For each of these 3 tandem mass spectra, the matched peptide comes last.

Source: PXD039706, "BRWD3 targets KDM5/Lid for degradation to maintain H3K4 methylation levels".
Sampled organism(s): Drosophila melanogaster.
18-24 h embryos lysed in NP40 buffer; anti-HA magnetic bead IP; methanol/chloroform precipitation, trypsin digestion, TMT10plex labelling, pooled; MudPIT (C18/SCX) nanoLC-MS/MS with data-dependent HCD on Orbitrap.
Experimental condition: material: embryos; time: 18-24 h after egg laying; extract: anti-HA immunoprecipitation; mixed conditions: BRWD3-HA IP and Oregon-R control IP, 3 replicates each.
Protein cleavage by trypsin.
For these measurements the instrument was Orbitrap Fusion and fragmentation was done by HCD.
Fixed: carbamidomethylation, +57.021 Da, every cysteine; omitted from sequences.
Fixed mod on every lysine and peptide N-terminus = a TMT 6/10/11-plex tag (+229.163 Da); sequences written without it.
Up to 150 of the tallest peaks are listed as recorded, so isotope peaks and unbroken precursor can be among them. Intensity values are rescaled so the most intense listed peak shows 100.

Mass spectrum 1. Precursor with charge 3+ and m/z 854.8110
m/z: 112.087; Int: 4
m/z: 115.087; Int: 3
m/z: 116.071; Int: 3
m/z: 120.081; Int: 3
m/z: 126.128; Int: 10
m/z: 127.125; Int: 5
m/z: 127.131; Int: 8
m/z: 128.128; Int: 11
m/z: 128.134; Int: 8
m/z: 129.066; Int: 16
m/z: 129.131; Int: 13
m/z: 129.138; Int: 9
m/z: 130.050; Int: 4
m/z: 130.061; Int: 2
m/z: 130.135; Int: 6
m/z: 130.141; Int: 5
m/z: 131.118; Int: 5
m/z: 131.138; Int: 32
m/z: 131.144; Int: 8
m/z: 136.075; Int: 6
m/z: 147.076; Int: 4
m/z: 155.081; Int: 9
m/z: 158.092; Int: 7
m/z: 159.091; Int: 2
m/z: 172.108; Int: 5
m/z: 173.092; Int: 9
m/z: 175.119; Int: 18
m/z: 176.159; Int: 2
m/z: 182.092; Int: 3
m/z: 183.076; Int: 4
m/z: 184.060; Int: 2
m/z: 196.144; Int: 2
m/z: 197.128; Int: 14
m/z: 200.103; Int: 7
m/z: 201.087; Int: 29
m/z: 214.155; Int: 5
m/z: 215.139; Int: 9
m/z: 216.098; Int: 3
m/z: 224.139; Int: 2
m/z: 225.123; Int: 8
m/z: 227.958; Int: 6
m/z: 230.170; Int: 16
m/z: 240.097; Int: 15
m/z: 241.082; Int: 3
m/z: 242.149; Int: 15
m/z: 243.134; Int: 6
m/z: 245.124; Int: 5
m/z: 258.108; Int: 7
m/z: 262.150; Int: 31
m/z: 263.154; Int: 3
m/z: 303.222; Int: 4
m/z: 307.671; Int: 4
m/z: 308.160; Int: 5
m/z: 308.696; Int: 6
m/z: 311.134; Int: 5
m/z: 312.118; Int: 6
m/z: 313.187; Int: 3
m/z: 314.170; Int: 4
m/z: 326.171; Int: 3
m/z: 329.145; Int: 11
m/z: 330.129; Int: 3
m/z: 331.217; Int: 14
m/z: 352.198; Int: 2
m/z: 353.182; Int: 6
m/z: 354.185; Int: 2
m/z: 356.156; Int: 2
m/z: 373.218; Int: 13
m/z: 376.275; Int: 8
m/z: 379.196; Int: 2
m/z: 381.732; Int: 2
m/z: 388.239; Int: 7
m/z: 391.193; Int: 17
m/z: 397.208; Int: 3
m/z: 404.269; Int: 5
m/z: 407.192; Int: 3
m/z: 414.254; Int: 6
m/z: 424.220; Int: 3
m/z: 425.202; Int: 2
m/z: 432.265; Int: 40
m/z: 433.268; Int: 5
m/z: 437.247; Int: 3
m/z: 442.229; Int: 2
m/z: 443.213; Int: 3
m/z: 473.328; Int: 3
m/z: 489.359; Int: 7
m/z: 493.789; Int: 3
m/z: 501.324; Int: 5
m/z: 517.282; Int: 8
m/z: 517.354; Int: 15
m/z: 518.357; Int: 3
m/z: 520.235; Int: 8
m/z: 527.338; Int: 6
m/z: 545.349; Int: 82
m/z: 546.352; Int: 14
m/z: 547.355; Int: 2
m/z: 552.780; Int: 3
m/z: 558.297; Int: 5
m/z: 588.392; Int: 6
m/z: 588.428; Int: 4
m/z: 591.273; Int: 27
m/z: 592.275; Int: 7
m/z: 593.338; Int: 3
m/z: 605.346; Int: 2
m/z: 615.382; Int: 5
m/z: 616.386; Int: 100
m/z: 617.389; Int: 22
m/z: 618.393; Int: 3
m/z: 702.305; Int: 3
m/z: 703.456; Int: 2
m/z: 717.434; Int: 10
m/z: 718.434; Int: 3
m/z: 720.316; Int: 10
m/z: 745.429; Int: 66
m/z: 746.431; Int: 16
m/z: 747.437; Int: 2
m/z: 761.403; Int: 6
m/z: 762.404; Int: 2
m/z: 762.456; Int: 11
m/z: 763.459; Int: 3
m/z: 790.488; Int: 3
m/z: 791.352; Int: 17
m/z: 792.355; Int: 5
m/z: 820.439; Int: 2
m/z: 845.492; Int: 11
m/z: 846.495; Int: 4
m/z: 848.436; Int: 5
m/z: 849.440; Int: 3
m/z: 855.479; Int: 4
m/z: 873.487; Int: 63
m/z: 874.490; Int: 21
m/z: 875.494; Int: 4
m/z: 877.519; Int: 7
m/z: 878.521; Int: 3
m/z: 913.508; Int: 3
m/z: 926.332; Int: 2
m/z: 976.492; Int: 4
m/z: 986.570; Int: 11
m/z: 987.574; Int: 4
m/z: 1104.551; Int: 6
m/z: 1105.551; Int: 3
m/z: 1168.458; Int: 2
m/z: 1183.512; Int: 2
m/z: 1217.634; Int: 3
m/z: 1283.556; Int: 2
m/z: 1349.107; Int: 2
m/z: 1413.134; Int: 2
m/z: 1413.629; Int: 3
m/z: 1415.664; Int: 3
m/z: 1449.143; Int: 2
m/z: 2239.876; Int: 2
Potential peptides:
  EGTPFSQQLLQNLSSDVLK, 0.90
PTMs: only the fixed ones
Ions assigned: Imm-F at 120.081, tag reporter at 126.128, tag reporter at 127.125, tag reporter at 127.131, tag reporter at 128.128, tag reporter at 128.134, tag reporter at 129.131, tag reporter at 129.138, tag reporter at 130.135, tag reporter at 130.141, tag reporter at 131.138, tag reporter at 131.144, intact tag at 230.170, a1 at 331.217, y1 at 376.275, a2 at 388.239, y2 at 489.359, b3 at 517.282, y3 at 588.428, y4 at 703.456, b5 at 761.403, b5 isotope at 762.404, y5 at 790.488, a6 at 820.439, b6 at 848.436, b6 isotope at 849.440, y6 at 877.519, y6 isotope at 878.521, b7 at 976.492, b8 at 1104.551, b8 isotope at 1105.551, b9 at 1217.634

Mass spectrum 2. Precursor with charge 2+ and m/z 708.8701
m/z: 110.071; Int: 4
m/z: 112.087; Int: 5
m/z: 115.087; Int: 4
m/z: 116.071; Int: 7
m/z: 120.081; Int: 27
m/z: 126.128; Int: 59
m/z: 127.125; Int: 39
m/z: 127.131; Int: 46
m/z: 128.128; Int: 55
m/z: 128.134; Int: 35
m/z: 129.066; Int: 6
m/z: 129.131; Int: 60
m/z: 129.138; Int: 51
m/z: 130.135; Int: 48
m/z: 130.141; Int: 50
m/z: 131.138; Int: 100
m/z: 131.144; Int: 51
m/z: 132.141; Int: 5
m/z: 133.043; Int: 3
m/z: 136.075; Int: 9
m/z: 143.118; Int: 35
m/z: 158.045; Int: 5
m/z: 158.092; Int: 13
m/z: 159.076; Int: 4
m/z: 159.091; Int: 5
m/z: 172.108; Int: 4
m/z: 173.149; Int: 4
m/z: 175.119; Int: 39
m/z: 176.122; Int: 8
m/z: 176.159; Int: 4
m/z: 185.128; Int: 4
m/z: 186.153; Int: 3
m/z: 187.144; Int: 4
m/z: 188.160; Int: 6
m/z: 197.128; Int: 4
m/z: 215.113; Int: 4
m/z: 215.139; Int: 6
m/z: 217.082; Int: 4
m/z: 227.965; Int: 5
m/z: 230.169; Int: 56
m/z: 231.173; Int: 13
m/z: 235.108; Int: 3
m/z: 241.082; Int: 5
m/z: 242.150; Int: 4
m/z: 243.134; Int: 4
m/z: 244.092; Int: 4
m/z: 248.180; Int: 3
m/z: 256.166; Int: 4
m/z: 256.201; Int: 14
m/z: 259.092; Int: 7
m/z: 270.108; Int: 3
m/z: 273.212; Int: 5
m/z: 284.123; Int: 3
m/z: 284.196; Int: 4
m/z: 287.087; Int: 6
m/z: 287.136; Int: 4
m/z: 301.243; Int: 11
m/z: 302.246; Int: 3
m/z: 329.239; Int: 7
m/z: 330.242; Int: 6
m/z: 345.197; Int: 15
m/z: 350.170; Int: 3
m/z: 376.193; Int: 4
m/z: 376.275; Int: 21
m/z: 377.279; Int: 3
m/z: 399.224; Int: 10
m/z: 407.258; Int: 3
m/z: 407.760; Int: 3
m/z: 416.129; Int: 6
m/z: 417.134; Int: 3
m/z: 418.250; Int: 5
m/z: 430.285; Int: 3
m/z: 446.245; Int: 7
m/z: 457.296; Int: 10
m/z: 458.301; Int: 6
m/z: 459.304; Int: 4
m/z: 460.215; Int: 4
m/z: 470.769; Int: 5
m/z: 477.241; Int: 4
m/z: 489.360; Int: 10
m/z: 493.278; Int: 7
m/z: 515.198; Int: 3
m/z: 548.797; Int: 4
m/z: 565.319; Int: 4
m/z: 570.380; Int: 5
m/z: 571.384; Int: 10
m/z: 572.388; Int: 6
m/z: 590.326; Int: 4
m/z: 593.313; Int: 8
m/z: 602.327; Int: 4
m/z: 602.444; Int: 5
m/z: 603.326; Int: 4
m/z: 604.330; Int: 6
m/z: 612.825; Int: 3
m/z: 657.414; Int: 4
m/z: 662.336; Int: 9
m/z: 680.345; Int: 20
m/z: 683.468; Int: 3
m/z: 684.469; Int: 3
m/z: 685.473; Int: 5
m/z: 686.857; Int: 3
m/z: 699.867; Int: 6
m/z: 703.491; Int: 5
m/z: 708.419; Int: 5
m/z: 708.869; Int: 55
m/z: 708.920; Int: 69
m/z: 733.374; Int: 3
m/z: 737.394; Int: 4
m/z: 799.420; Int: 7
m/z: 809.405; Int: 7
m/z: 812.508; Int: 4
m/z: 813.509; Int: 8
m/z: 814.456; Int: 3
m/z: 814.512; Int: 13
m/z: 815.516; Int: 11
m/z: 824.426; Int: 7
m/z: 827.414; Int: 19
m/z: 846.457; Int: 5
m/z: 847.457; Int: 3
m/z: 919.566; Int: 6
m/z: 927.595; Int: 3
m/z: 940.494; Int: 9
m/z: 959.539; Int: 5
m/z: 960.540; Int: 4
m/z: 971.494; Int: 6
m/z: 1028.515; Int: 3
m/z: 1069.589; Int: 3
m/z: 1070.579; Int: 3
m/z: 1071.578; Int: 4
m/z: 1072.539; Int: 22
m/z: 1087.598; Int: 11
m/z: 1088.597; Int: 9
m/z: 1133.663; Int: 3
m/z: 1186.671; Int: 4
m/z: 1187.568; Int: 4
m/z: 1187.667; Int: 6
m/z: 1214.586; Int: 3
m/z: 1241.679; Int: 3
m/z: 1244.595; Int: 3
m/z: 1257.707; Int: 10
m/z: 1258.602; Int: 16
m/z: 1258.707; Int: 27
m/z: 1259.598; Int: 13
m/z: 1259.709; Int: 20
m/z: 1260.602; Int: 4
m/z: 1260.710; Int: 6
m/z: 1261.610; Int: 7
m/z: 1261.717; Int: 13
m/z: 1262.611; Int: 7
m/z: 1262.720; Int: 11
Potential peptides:
  DTFSFLTGSGR, 0.99
PTMs: only the fixed ones
Ions assigned: Imm-R-17 at 112.087, Imm-F at 120.081, tag reporter at 126.128, tag reporter at 127.125, tag reporter at 127.131, tag reporter at 128.128, tag reporter at 128.134, tag reporter at 129.131, tag reporter at 129.138, tag reporter at 130.135, tag reporter at 130.141, tag reporter at 131.138, tag reporter at 131.144, tag reporter isotope at 132.141, y1-17 at 158.092, y1 at 175.119, y1 isotope at 176.122, y2-17 at 215.113, intact tag at 230.169, intact tag isotope at 231.173, b1 at 345.197, y4 at 376.193, a2 at 418.250, b2 at 446.245, y5-17 at 460.215, y5 at 477.241, a3 at 565.319, y6 at 590.326, b3 at 593.313, b4-18 at 662.336, b4 at 680.345, prec-18^2 at 699.867, prec^2 at 708.869, y7 at 737.394, a5 at 799.420, b5-18 at 809.405, y8 at 824.426, b5 at 827.414, b6 at 940.494, y9 at 971.494, y10 at 1072.539

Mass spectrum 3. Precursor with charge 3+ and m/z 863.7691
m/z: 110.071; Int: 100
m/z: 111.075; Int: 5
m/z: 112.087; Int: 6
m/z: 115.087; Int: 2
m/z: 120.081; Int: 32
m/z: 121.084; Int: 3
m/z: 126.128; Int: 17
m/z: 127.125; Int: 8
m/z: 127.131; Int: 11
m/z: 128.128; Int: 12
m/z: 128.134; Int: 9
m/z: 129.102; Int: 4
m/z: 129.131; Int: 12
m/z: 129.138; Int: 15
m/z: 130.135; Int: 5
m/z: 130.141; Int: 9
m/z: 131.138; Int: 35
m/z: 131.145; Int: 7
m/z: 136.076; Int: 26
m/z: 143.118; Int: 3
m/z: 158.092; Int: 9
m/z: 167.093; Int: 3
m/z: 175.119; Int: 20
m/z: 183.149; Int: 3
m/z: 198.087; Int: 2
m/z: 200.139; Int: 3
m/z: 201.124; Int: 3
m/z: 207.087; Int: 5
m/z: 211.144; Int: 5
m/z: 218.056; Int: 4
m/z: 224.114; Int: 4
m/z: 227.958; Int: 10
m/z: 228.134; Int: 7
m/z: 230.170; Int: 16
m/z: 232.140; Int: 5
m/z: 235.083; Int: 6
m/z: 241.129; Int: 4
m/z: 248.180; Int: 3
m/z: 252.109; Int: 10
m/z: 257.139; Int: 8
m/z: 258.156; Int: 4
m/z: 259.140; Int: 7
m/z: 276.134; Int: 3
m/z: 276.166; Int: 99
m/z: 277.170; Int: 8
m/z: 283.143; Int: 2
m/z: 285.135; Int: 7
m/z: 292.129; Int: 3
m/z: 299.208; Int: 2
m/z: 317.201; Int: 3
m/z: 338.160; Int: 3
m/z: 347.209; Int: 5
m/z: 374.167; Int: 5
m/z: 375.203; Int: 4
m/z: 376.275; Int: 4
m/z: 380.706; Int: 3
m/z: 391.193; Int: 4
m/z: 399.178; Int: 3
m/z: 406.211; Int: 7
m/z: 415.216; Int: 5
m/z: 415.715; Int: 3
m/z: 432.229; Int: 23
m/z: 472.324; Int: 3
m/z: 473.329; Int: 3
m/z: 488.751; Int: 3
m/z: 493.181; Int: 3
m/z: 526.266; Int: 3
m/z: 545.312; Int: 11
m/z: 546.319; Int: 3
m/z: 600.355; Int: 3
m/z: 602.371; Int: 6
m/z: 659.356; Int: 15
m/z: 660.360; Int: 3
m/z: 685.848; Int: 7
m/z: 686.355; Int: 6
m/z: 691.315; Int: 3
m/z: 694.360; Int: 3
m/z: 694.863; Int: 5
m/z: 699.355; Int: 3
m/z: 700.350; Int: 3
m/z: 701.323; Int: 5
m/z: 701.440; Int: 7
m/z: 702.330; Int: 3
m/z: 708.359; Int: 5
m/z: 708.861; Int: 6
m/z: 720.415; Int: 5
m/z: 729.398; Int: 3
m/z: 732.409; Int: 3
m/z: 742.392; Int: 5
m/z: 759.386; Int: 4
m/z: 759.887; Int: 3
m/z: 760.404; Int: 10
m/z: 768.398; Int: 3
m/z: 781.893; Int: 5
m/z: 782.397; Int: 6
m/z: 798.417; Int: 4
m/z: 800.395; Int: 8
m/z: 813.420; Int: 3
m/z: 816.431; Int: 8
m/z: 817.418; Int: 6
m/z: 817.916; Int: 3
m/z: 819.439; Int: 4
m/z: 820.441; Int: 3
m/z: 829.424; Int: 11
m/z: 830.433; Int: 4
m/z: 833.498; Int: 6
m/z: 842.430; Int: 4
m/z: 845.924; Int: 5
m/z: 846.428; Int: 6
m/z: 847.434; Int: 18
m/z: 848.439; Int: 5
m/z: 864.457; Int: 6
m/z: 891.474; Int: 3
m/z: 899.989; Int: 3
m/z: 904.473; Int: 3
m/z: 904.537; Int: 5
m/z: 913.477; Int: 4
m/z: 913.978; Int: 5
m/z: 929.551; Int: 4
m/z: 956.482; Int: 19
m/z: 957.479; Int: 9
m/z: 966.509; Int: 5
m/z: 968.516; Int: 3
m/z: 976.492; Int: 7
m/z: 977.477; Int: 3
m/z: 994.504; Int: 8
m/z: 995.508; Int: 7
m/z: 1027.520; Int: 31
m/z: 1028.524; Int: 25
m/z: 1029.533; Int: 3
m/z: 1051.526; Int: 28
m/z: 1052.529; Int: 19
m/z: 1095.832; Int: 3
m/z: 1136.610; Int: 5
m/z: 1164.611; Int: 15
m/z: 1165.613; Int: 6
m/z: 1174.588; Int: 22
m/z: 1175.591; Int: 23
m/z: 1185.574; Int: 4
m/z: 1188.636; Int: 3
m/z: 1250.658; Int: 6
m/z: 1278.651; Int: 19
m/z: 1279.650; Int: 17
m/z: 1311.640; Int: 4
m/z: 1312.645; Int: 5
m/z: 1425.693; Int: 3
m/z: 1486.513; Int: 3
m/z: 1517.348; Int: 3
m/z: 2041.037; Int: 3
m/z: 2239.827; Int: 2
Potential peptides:
  SDINTSFGLNHFAGVVFYDTR, 0.99
PTMs: only the fixed ones
Ions assigned: Imm-H at 110.071, Imm-H isotope at 111.075, Imm-R-17 at 112.087, Imm-F at 120.081, Imm-F isotope at 121.084, tag reporter at 126.128, tag reporter at 127.125, tag reporter at 127.131, tag reporter at 128.128, tag reporter at 128.134, tag reporter at 129.131, tag reporter at 129.138, tag reporter at 130.135, tag reporter at 130.141, tag reporter at 131.138, tag reporter at 131.145, Imm-Y at 136.076, y1-17 at 158.092, y1 at 175.119, int(IN-28) at 200.139, int(NH-28) at 224.114, int(IN) at 228.134, intact tag at 230.170, int(NH) at 252.109, int(HF-28) at 257.139, y2-18 at 258.156, y2-17 at 259.140, int(FAG) at 276.134, y2 at 276.166, y2 isotope at 277.170, int(HF) at 285.135, int(SFG) at 292.129, b1 at 317.201, y3-17 at 374.167, int(FAGV) at 375.203, y3 at 391.193, int(NHF) at 399.178, b2 at 432.229, b3 at 545.312, b3 isotope at 546.319, b4 at 659.356, b4 isotope at 660.360, b11-18^2 at 699.355, y5 at 701.323, y5 isotope at 702.330, b11^2 at 708.359, b11^2 isotope at 708.861, a5 at 732.409, b5-18 at 742.392, b5 at 760.404, b12^2 at 781.893, b12^2 isotope at 782.397, y6 at 800.395, b13^2 at 817.418, b13^2 isotope at 817.916, a6 at 819.439, a6 isotope at 820.441, b6-18 at 829.424, b6-18 isotope at 830.433, b14^2 at 845.924, b14^2 isotope at 846.428, b6 at 847.434, b6 isotope at 848.439, y8 at 956.482, y8 isotope at 957.479, a7 at 966.509, b7-18 at 976.492, b7-17 at 977.477, b7 at 994.504, b7 isotope at 995.508, y9 at 1027.520, y9 isotope at 1028.524, y9 2nd isotope at 1029.533, b8 at 1051.526, b8 isotope at 1052.529, a9 at 1136.610, b9 at 1164.611, b9 isotope at 1165.613, y10 at 1174.588, y10 isotope at 1175.591, a10 at 1250.658, b10 at 1278.651, b10 isotope at 1279.650, y11 at 1311.640, y11 isotope at 1312.645, y12 at 1425.693